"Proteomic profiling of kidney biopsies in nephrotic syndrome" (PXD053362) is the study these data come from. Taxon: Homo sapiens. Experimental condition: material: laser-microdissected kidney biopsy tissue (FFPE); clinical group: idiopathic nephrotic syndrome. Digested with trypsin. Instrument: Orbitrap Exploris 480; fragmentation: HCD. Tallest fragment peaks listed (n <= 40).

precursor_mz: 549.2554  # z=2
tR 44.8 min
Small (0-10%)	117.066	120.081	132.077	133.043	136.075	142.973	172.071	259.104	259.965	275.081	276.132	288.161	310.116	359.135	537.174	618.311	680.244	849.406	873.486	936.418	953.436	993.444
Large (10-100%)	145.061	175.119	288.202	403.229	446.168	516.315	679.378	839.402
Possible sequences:
- SGNC(cam)YLDIR - secure, 99%
Modifications: carbamidomethylation on C4
Monoisotopic mass: 1096.4971 Da
Precursor mass error: -0.8 ppm
Matched intensity: 80%
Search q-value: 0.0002
Source protein: Fibrillin-1 (FBN1, P35555)
Residues: 1531-1539
Protein's organism: Homo sapiens
Neutral mass: 1096.496 Da
Order taken from the database: S1-G2
Assignments:
175.119: y(1)
288.202: y(2)
403.229: y(3)
516.315: y(4)
679.378: y(5)
839.402: y(6)
145.061: b(2)
259.104: b(3)
936.418: y(7)-NH3
993.444: y(8)-NH3
117.066: a(2)
172.071: internal GN
275.081: internal NC(cam)
133.043: Imm-C(cam)
136.075: Imm-Y